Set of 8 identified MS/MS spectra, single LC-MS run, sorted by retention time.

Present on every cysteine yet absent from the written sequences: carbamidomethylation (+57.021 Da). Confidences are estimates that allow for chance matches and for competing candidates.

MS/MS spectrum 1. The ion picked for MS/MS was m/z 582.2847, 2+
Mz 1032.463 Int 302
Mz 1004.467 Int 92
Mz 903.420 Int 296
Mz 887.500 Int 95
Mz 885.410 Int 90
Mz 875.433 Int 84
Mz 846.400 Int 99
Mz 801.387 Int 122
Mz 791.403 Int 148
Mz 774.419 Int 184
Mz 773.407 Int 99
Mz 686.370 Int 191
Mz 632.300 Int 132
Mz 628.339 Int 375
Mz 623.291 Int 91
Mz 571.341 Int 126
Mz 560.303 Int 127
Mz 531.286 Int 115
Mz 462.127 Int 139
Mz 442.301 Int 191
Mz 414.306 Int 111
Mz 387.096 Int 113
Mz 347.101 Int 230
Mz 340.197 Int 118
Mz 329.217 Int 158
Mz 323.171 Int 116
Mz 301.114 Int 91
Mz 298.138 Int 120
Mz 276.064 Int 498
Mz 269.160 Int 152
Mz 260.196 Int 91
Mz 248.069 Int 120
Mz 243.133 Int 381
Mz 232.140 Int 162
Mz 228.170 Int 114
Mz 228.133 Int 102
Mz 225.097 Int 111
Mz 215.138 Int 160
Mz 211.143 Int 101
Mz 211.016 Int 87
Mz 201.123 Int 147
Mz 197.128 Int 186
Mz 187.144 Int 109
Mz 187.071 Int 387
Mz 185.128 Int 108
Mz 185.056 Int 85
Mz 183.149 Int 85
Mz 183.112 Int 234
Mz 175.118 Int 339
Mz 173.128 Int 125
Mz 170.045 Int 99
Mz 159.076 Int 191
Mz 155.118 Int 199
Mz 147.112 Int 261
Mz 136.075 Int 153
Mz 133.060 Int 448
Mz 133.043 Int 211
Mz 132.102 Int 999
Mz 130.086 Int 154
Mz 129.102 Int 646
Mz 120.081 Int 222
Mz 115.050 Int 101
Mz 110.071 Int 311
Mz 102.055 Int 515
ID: KVTIEDCGEL
Confidence: confident
Cleavages seen: 8 of 9
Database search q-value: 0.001
Protein: Peptidyl-prolyl cis-trans isomerase (LOC116292312, A0A6P8HHY2)
Matched peaks: y_1 = 132.102, b_2 = 228.170, b_3 = 329.217, b_4 = 442.301, b_5 = 571.341, b_6 = 686.370, b_7 = 846.400, b_8 = 903.420, b_9 = 1032.463, y_2-H2O = 243.133, b_2-NH3 = 211.143, b_8-H2O = 885.410, a_4 = 414.306, a_9 = 1004.467, internal CGE = 347.101, internal EDCG = 462.127, Imm-E = 102.055, Imm-C(cam) = 133.043

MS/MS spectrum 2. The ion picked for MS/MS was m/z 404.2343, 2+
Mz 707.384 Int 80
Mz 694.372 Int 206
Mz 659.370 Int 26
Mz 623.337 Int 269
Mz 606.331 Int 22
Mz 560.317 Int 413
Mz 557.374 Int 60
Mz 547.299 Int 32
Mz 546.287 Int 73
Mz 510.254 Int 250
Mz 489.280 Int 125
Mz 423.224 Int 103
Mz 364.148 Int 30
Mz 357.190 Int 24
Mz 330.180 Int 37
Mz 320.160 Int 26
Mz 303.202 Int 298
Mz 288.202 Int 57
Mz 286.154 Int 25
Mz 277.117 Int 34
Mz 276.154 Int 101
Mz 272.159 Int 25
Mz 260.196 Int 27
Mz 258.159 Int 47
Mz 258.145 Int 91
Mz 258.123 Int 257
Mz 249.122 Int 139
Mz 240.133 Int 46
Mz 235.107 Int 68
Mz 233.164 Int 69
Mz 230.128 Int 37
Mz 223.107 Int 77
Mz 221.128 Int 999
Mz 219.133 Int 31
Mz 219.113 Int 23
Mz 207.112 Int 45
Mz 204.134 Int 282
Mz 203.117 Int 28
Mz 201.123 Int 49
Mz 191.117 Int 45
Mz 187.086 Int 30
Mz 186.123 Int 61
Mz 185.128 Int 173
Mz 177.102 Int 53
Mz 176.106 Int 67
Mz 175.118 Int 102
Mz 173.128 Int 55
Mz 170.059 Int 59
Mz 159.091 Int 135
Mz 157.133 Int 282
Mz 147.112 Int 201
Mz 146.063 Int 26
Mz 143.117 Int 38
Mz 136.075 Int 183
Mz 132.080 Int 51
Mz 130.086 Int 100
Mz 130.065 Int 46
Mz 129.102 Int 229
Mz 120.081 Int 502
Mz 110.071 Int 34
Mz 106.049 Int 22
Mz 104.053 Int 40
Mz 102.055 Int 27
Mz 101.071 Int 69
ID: LASLFEK
Confidence: probable
Cleavages seen: 6 of 6
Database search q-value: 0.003
Protein: Endothelin-converting enzyme 1-like isoform X1 (LOC116293597, A0A6P8HWF2)
Matched peaks: y_1 = 147.112, y_2 = 276.154, y_3 = 423.224, y_5 = 623.337, y_6 = 694.372, b_2 = 185.128, b_3 = 272.159, y_1-H2O = 129.102, y_1-NH3 = 130.086, y_2-H2O = 258.145, a_2 = 157.133, Imm-E = 102.055, Imm-F = 120.081
Likely also present: TFAWVGK/2 at m/z 404.72, with y_2 = 204.134, b_2 = 249.122, y_3 = 303.202, b_3 = 320.160, y_4 = 489.280, y_5 = 560.317, y_6 = 707.384

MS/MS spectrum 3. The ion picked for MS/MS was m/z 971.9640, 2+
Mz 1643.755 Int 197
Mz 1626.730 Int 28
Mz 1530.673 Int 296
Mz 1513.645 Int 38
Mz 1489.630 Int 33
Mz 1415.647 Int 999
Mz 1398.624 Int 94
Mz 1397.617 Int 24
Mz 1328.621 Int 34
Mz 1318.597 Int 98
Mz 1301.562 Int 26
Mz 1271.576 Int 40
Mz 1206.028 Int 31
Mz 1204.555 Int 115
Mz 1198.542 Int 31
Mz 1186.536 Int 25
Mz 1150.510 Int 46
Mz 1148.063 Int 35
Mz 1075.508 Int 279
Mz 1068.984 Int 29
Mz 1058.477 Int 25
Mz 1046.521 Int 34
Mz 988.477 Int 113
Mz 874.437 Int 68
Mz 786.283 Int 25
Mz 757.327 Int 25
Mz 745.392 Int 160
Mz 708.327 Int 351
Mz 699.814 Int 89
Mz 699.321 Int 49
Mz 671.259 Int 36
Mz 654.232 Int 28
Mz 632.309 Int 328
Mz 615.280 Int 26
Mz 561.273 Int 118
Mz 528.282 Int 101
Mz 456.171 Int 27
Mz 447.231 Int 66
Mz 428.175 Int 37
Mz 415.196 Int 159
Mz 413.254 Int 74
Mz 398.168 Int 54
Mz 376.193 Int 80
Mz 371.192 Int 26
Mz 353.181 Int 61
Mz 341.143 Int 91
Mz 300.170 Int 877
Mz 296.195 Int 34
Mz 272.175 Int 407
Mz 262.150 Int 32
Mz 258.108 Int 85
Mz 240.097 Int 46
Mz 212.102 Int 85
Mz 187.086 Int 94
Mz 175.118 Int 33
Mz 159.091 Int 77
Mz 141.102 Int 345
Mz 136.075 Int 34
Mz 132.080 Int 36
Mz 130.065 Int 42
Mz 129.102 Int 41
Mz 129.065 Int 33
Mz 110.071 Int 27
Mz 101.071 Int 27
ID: IWLDPNESNEIANANSR
Confidence: confident
Cleavages seen: 15 of 16
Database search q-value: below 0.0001
Protein: Ribosomal protein L19 (LOC116290129, A0A6P8HJW1)
Matched peaks: y_1 = 175.118, y_2 = 262.150, y_3 = 376.193, y_4 = 447.231, y_5 = 561.273, y_6 = 632.309, y_7 = 745.392, y_8 = 874.437, y_9 = 988.477, y_10 = 1075.508, y_11 = 1204.555, y_12 = 1318.597, y_13 = 1415.647, y_13(2+) = 708.327, y_14 = 1530.673, y_15 = 1643.755, b_2 = 300.170, b_3 = 413.254, b_4 = 528.282, b_10 = 1198.542, y_6-NH3 = 615.280, y_10-NH3 = 1058.477, y_11-H2O = 1186.536, y_12-NH3 = 1301.562, y_13-NH3 = 1398.624, y_13-H2O(2+) = 699.321, y_13-NH3(2+) = 699.814, y_14-NH3 = 1513.645, y_14-NH3(2+) = 757.327, y_15-NH3 = 1626.730, a_2 = 272.175, internal PN = 212.102, internal PNE = 341.143, internal WLD = 415.196, internal PNES = 428.175, internal DPNE = 456.171, internal PNESNE = 671.259, Imm-W = 159.091

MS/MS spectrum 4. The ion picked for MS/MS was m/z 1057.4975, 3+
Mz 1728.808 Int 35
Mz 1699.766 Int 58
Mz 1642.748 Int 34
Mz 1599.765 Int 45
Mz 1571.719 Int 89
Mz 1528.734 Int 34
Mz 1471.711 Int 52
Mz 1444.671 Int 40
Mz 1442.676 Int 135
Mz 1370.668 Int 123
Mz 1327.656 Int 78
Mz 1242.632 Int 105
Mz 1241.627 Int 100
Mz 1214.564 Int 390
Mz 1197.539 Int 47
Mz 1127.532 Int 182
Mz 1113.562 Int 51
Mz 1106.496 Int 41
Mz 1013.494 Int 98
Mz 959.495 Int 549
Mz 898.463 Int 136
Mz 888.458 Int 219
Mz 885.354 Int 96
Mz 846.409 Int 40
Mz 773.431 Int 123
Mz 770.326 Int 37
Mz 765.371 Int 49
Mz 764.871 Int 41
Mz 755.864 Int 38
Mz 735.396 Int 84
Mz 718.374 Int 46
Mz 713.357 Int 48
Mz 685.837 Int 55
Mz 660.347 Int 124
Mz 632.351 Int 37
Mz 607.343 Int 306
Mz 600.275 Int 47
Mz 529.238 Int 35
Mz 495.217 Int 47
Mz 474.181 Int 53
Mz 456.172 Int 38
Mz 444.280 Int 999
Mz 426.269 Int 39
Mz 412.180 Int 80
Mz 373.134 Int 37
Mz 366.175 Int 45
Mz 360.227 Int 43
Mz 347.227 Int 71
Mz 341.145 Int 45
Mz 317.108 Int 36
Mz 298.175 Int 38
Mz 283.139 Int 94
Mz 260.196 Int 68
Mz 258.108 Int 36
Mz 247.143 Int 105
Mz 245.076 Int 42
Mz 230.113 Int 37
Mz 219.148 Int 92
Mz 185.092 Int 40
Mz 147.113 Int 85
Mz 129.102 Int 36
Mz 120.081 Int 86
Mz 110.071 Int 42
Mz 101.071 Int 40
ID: FVIYHIDAPGQETGAEDLSNDYQYPSLK
Confidence: probable
Cleavages seen: 24 of 27
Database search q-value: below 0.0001
Protein: Uncharacterized protein ZK1073.1-like (LOC116302426, A0A6P8IKT5)
Matched peaks: y_1 = 147.113, y_2 = 260.196, y_3 = 347.227, y_4 = 444.280, y_5 = 607.343, y_6 = 735.396, y_7 = 898.463, y_8 = 1013.494, y_9 = 1127.532, y_10 = 1214.564, y_11 = 1327.656, y_12 = 1442.676, y_13 = 1571.719, y_14 = 1642.748, y_15 = 1699.766, y_20(2+) = 1106.496, b_2 = 247.143, b_3 = 360.227, b_5 = 660.347, b_6 = 773.431, b_7 = 888.458, b_8 = 959.495, b_10 = 1113.562, b_11 = 1241.627, b_12 = 1370.668, b_12(2+) = 685.837, b_13 = 1471.711, b_14 = 1528.734, b_14(2+) = 764.871, b_15 = 1599.765, b_16 = 1728.808, y_1-H2O = 129.102, y_4-H2O = 426.269, y_6-NH3 = 718.374, y_10-NH3 = 1197.539, b_14-H2O(2+) = 755.864, a_2 = 219.148, a_5 = 632.351, internal PS = 185.092, internal TGA = 230.113, internal ED = 245.076, internal QE = 258.108, internal PGQ = 283.139, internal PSL = 298.175, internal SND = 317.108, internal DAPG = 341.145, internal HID = 366.175, internal GAED = 373.134, internal PGQE = 412.180, internal YHID = 529.238, Imm-Q = 101.071, Imm-H = 110.071, Imm-F = 120.081, b_14(2+) 13C = 765.371, b_11 13C = 1242.632

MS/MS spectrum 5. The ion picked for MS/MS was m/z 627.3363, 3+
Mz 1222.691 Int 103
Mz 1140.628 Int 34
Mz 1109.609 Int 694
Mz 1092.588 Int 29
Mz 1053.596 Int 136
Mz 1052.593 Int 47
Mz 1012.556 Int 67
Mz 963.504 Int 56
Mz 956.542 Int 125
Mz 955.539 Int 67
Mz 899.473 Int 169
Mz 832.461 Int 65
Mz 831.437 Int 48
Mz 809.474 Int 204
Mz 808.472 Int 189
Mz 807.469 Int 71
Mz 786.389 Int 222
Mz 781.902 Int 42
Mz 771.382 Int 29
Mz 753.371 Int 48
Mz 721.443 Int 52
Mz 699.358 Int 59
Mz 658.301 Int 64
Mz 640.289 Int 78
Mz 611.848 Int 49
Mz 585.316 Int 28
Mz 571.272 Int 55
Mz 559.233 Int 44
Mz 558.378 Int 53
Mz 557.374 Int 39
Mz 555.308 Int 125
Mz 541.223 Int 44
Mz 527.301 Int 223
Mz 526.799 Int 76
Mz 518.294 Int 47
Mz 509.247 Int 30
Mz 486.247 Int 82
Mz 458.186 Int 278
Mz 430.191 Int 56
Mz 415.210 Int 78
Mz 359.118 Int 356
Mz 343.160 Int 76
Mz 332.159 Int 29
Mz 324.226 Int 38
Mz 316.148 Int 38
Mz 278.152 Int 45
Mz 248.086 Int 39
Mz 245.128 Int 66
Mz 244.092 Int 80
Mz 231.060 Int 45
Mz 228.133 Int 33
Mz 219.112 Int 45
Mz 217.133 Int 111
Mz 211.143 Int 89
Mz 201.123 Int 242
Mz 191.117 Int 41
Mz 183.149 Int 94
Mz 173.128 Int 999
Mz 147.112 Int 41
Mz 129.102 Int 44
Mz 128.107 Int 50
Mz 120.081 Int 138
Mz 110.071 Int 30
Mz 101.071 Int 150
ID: TVDDQVLPLISNVAHMK
Confidence: confident
Cleavages seen: 14 of 16
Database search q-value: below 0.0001
Protein: Large ribosomal subunit protein eL6 (LOC116291922, A0A6P8HF32)
Matched peaks: y_1 = 147.112, y_2 = 278.152, y_3 = 415.210, y_4 = 486.247, y_5 = 585.316, y_6 = 699.358, y_7 = 786.389, y_8 = 899.473, y_9 = 1012.556, y_10 = 1109.609, y_10(2+) = 555.308, y_11 = 1222.691, y_11(2+) = 611.848, b_2 = 201.123, b_3 = 316.148, b_5 = 559.233, b_6 = 658.301, b_7 = 771.382, y_1-H2O = 129.102, y_10-NH3 = 1092.588, y_15-H2O(2+) = 831.437, b_5-H2O = 541.223, b_6-H2O = 640.289, b_7-H2O = 753.371, b_9-H2O = 963.504, a_2 = 173.128, internal LP-CO = 183.149, internal LP = 211.143, internal QV = 228.133, internal DD = 231.060, internal DQ = 244.092, internal LPL = 324.226, internal DQV = 343.160, internal DDQ = 359.118, internal VDDQ = 458.186, Imm-Q = 101.071, Imm-H = 110.071

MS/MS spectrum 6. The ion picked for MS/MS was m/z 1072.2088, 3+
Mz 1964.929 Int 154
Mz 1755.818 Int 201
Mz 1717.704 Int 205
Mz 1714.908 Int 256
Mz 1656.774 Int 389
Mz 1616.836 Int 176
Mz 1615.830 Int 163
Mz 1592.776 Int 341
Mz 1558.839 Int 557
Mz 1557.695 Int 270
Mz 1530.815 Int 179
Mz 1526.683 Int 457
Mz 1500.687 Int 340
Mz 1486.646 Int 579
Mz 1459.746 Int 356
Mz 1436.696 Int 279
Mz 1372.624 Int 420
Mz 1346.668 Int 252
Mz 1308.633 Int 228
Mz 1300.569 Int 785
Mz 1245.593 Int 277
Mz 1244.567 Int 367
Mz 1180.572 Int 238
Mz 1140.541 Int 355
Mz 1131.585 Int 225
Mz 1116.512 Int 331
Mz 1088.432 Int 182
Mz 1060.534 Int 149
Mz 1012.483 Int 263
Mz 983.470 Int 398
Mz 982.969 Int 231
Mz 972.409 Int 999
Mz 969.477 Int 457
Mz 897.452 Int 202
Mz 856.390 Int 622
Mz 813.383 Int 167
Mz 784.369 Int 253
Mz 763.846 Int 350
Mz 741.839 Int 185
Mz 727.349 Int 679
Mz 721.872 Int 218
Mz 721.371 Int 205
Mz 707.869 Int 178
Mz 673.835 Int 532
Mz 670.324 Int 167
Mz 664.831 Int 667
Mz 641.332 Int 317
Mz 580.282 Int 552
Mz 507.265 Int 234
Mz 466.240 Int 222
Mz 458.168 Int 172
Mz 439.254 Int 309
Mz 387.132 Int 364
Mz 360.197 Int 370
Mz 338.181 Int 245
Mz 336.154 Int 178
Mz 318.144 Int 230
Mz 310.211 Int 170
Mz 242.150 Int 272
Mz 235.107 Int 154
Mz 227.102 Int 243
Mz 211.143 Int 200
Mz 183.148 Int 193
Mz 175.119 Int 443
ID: IQTLADRDFANTLVGVQQQM(+15.99)LEFNQYR
Confidence: confident
Cleavages seen: 19 of 26
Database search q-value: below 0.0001
Protein: Spectrin beta chain (LOC116290061, A0A6P8HCV3)
Matched peaks: y_1 = 175.119, y_2 = 338.181, y_3 = 466.240, y_4 = 580.282, y_5 = 727.349, y_6 = 856.390, y_7 = 969.477, y_8 = 1116.512, y_9 = 1244.567, y_10 = 1372.624, y_11 = 1500.687, y_13 = 1656.774, y_24(2+) = 1436.696, b_2 = 242.150, b_9 = 1060.534, b_10 = 1131.585, b_12 = 1346.668, b_12(2+) = 673.835, b_13 = 1459.746, b_15 = 1615.830, b_16 = 1714.908, y_9-CH4SO = 1180.572, y_10-CH4SO = 1308.633, y_11-H2O(2+) = 741.839, y_13-CH4SO = 1592.776, b_4-NH3 = 439.254, b_12-H2O(2+) = 664.831, b_13-H2O(2+) = 721.371, b_13-NH3(2+) = 721.872, b_15 13C = 1616.836

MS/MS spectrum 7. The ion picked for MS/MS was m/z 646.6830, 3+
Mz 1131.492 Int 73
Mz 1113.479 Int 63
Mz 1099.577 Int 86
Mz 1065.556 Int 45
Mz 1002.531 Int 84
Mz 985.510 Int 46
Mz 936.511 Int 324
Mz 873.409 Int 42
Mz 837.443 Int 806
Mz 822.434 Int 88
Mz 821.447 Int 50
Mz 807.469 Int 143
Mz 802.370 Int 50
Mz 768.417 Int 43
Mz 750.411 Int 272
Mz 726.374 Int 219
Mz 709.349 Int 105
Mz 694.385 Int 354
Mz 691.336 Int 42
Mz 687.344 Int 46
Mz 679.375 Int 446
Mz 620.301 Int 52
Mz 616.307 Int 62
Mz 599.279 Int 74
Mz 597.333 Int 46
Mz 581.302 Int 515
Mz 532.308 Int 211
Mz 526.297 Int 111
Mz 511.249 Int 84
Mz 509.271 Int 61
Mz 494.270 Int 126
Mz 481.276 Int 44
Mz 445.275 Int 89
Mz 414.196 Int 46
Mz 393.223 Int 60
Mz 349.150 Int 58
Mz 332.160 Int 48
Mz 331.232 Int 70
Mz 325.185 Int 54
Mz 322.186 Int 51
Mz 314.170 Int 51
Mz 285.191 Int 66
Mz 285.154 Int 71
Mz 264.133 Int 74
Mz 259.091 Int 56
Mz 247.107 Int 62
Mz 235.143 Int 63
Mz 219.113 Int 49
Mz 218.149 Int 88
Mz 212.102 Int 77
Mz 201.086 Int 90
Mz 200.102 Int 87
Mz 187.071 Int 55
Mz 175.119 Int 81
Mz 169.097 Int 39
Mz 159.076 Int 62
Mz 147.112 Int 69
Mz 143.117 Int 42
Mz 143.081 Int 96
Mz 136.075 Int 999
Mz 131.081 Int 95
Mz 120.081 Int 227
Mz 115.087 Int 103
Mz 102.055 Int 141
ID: AAGLNVAELYVSAFSNLAK
Confidence: confident
Cleavages seen: 15 of 18
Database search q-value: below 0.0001
Protein: Stomatin-like protein 2, mitochondrial (LOC116297468, A0A6P8IA31)
Matched peaks: y_1 = 147.112, y_2 = 218.149, y_3 = 331.232, y_4 = 445.275, y_5 = 532.308, y_6 = 679.375, y_7 = 750.411, y_8 = 837.443, y_9 = 936.511, y_10 = 1099.577, b_2 = 143.081, b_3 = 200.102, b_6 = 526.297, b_7 = 597.333, b_8 = 726.374, b_10 = 1002.531, b_6-NH3 = 509.271, b_8-NH3 = 709.349, b_9-H2O = 821.447, b_9-NH3 = 822.434, a_2 = 115.087, internal SA-CO = 131.081, internal SA = 159.076, internal AE = 201.086, internal AF = 219.113, internal GLN = 285.154, internal AEL = 314.170, internal FSN = 349.150, internal NVAE = 414.196, Imm-E = 102.055, Imm-F = 120.081, Imm-Y = 136.075
Likely also present: QYPNIADAEELLSTAFR/3 at m/z 646.66, with y_1 = 175.119, y_2 = 322.186, y_3 = 393.223, y_4 = 494.270, y_5 = 581.302, b_5 = 616.307, b_6 = 687.344, y_6 = 694.385, b_7 = 802.370, y_7 = 807.469, b_8 = 873.409, y_9 = 1065.556, b_10 = 1131.492

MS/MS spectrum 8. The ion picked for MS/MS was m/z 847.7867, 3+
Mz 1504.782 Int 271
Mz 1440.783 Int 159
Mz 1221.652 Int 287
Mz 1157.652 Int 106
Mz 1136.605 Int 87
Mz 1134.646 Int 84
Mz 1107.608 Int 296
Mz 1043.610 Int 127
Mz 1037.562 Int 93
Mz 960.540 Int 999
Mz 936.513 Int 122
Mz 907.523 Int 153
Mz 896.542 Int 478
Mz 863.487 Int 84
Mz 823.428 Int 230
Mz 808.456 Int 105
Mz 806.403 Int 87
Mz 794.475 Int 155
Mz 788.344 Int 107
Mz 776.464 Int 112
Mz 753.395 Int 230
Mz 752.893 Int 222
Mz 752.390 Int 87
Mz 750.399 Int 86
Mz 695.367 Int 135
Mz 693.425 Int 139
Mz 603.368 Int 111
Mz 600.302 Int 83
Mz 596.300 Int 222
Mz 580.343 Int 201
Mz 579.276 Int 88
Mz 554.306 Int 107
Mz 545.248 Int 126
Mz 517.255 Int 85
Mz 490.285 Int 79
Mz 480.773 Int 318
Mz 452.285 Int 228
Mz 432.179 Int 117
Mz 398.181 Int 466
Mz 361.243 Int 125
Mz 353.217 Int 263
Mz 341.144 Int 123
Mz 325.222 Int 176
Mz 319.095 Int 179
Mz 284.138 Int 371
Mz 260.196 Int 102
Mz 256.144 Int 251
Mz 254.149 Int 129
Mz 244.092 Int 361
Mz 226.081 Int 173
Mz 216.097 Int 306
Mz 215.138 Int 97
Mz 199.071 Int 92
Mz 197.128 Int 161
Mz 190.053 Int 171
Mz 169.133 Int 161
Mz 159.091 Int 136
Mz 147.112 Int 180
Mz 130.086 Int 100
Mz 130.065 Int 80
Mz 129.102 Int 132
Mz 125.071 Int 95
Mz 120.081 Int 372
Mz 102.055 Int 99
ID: NEPVGVVGAITPWNFPLM(+15.99)LETLK
Confidence: confident
Cleavages seen: 18 of 22
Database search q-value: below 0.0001
Protein: Retinal dehydrogenase 1-like (LOC116289168, A0A6P8HH62)
Matched peaks: y_1 = 147.112, y_2 = 260.196, y_3 = 361.243, y_4 = 490.285, y_5 = 603.368, y_6 = 750.399, y_7 = 863.487, y_8 = 960.540, y_8(2+) = 480.773, y_9 = 1107.608, y_9(2+) = 554.306, y_10 = 1221.652, y_12 = 1504.782, y_12(2+) = 752.893, b_2 = 244.092, b_3 = 341.144, b_6 = 596.300, b_7 = 695.367, b_8 = 752.390, b_9 = 823.428, b_10 = 936.513, b_11 = 1037.562, y_1-H2O = 129.102, y_1-NH3 = 130.086, y_8-CH4SO = 896.542, y_9-CH4SO = 1043.610, y_10-CH4SO = 1157.652, y_12-CH4SO = 1440.783, b_2-H2O = 226.081, b_6-NH3 = 579.276, b_9-NH3 = 806.403, a_2 = 216.097, internal PV-CO = 169.133, internal PV = 197.128, internal IT = 215.138, internal PVG = 254.149, internal PW-CO = 256.144, internal PW = 284.138, internal PVGV = 353.217, internal PWN = 398.181, internal PVGVV = 452.285, internal PWNF = 545.248, internal PLM(+15.99)LE = 600.302, Imm-E = 102.055, Imm-F = 120.081, Imm-W = 159.091, y_12(2+) 13C = 753.395

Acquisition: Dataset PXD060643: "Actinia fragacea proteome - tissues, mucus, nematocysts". Species of origin: Actinia fragacea. Experimental condition: material: nematocysts; extract: SDT buffer protein extract, trypsin digest. Protease used: trypsin. MS/MS acquired on Q Exactive HF.